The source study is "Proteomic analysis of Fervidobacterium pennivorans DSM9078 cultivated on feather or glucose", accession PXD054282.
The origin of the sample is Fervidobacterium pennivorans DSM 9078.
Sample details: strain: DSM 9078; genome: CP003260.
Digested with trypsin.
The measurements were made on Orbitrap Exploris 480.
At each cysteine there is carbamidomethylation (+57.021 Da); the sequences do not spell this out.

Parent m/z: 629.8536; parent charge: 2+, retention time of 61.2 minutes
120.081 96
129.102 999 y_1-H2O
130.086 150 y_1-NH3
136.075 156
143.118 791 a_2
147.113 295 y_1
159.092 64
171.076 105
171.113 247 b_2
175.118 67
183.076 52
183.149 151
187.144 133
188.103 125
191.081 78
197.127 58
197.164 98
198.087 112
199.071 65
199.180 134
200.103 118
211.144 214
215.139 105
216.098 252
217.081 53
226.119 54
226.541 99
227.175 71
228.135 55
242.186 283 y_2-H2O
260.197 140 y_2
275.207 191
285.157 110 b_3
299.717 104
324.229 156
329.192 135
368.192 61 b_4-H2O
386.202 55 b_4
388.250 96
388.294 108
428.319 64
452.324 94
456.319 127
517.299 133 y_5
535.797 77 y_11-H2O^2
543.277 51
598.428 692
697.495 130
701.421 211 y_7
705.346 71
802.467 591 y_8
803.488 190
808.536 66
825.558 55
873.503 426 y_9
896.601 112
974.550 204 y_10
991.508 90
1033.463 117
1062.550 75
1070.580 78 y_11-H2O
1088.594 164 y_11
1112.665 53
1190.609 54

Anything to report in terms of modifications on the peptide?
None.

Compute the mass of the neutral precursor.
M = (m/z − 1.00728) × 2 = 1257.693 Da.

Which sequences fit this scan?
GINTATALEGALK (high)